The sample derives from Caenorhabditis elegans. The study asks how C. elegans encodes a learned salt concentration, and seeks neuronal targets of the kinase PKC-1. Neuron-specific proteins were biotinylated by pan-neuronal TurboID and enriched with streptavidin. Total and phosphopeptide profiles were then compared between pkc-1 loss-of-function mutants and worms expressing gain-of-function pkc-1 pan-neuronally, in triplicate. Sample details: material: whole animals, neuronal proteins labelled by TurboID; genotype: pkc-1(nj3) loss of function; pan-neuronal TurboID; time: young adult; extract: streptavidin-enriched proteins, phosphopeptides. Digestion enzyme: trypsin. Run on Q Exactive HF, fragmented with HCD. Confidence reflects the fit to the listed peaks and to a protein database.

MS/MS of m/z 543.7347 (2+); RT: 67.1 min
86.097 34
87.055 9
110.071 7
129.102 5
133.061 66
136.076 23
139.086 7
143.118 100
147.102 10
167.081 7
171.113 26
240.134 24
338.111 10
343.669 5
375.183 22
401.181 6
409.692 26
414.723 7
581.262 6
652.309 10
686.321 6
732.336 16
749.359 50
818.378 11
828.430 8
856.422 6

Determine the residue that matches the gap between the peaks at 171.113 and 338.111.
The match is serine (S) with phosphorylation: gap 166.998, residue mass 166.998.

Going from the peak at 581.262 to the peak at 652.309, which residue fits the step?
Between the peaks lies a gap of 71.047, matching alanine (A), for which the residue mass is 71.037.

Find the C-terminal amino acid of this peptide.
Asparagine, N.

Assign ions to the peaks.
133.061 [y1], 581.262 [y4], 652.309 [y5], 749.359 [y6], 375.183 [y6++], 171.113 [b2], 338.111 [b3], 732.336 [y6-NH3], 818.378 [y7-H3PO4], 409.692 [y7-H3PO4++], 240.134 [b3-H3PO4], 143.118 [a2], 86.097 [Imm-L/I], 87.055 [Imm-N], 136.076 [Imm-Y]

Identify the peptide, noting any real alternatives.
{"GIS[Phospho]PAREYN": "secure"}

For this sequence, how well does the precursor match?
Since the calculated m/z is 543.7344, the error works out to +0.5 ppm.

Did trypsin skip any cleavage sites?
Cleavage was missed after R6, for a total of 1.